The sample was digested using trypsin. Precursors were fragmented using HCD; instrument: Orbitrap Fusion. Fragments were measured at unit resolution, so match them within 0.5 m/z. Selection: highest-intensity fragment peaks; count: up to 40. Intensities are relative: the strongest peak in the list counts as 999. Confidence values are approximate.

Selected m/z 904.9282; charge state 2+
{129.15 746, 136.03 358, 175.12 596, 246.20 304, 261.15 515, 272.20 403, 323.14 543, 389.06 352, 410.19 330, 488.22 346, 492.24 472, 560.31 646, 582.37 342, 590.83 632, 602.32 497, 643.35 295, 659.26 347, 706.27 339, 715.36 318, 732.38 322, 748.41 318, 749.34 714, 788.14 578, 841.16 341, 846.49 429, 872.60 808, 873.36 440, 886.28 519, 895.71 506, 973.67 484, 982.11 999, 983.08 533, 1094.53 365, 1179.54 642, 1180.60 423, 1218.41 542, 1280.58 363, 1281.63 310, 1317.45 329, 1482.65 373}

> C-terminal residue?
K, lysine.

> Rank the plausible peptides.
SM[Oxidation]KEVDEQMLNVQNK
Confidence: very strong

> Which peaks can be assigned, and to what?
129.15 [y1-18] | 261.15 [y2] | 488.22 [y4] | 492.24 [b4] | 602.32 [y5] | 659.26 [y11^2] | 706.27 [b6] | 715.36 [y6] | 788.14 [y13^2] | 846.49 [y7] | 895.71 [precursor-18^2] | 1094.53 [b9] | 1218.41 [y10] | 1317.45 [y11]

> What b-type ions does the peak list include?
b4, b6 and b9.